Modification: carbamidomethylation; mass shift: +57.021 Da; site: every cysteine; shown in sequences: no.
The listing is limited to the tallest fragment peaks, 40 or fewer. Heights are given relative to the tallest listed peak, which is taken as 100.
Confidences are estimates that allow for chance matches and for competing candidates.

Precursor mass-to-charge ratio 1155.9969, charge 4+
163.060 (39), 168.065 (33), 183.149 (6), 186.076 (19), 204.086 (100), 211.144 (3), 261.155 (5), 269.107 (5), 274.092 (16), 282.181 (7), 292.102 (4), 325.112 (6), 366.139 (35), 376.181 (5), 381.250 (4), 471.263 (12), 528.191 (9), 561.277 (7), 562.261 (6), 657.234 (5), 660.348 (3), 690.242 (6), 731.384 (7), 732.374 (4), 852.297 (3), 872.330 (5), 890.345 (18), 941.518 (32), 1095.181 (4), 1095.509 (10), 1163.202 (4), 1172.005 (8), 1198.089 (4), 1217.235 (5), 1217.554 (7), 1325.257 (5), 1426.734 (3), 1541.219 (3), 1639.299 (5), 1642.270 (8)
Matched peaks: -
First choice: no peptide assigned
Neutral mass: 4619.958 Da

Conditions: Proteolytic enzyme: trypsin. Fragmentation was done with HCD.